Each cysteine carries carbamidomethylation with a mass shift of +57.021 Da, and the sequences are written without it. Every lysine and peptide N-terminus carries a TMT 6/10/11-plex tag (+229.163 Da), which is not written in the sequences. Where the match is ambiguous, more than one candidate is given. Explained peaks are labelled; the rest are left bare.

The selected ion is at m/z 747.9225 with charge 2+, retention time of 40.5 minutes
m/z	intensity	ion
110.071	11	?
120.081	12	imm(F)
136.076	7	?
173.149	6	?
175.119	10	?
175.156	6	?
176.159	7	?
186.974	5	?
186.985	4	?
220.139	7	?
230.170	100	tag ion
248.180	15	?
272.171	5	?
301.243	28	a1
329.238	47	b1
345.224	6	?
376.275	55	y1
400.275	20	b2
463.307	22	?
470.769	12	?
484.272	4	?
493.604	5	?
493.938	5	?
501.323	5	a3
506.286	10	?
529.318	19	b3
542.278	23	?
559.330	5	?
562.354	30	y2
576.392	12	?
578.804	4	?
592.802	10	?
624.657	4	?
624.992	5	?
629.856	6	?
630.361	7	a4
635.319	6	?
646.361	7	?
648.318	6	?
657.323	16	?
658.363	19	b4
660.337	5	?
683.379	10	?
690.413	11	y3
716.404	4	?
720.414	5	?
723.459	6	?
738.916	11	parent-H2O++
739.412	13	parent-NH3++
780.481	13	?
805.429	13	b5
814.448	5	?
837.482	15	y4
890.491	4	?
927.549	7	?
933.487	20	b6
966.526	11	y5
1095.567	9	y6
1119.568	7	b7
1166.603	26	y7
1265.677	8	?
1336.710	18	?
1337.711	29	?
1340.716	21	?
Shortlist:
- VAEEFQWK (99%)
Explained intensity: 55%
Backbone bonds with an ion: 7 of 7
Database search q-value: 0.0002
Source protein: Glycosyltransferase family 2 protein (E8L03_13005, A0ABX6NGR7)
Location: 81-88
Protein's organism: Oceanidesulfovibrio marinus
Order not fixed by the main ion series: none

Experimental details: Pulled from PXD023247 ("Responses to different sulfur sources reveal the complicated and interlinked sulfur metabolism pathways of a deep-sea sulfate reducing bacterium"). The sample derives from Oceanidesulfovibrio marinus. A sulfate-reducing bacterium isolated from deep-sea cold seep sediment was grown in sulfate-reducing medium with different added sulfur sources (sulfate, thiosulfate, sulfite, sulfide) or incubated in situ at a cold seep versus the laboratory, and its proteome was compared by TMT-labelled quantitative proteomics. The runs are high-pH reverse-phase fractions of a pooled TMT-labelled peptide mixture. Recorded for this sample: run type: fraction series; strain: CS1; material: cells. The proteins underwent trypsin digestion. Run on Q Exactive Plus, fragmented with HCD.